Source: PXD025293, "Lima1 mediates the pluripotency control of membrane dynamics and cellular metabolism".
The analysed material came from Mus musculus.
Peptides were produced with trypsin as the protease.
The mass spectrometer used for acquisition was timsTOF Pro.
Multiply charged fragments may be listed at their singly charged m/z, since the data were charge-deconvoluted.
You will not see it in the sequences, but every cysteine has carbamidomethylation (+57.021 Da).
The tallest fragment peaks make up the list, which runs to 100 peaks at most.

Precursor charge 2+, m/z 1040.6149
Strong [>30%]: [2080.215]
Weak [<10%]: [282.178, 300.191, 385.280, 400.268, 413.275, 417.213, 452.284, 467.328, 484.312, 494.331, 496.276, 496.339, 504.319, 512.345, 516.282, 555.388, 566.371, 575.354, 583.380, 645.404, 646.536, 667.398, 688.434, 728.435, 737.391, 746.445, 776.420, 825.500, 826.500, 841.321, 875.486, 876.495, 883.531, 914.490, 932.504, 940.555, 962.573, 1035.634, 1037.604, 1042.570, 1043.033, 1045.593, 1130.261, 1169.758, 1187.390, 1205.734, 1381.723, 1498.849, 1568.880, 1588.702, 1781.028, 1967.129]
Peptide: LSVLVAYEGLPLHLALFPK
Confidence: 0.99
Other possibilities: -
Modified residues: none | Molecular formula: C102H162N22O24 | Calculated mass: 2079.2132 Da | Precursor mass error: +1.0 ppm | Explained intensity: 81% | Bonds covered: 14 of 18 | Organism: Mus musculus
What each peak is: 2080.215 [precursor]; 1035.634 [y9]; 512.345 [b5]; 413.275 [b4]; 385.280 [a4]; 1205.734 [y11]; 300.191 [b3]; 575.354 [y5]; 688.434 [y6]; 1568.880 [y14]; 282.178 [b3-H2O]; 1045.593 [b10]; 1781.028 [y16]; 583.380 [b6]; 746.445 [b7]; 494.331 [b5-H2O]; 932.504 [b9]; 875.486 [b8]; 728.435 [b7-H2O]; 776.420 [y14-NH3^2]; 914.490 [b9-H2O]; 555.388 [a6]; 504.319 [y4]; 645.404 [int PLHLAL]; 940.555 [y17^2]; 1967.129 [y18]; 825.500 [y7]